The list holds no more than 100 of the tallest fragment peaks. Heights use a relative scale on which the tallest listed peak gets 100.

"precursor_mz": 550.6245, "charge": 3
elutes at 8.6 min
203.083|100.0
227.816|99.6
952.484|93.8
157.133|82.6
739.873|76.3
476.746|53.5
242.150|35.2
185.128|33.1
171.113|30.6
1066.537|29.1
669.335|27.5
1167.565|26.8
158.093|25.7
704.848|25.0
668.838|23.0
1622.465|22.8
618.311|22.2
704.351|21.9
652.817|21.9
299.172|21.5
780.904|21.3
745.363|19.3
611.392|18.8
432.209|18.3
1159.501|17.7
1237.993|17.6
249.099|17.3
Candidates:
  ALNAITNPSTNSYKR [fairly confident, 90%]
Mods: none | Formula: C70H116N22O24 | Error: -1.0 ppm | Bonds covered: 5 of 14 | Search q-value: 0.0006 | Measured neutral mass: 1648.852 Da | Order not fixed by the main ion series: A1-L2, A4-I5, P8-R15
Fragment assignments: 952.484 y8+, 157.133 a2+, 476.746 y8++, 185.128 b2+, 1066.537 y9+, 1167.565 y10+, 158.093 y1-NH3+, 299.172 b3+, 780.904 y14-H2O++

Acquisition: Protease used: trypsin. These spectra were measured on Orbitrap Exploris 240.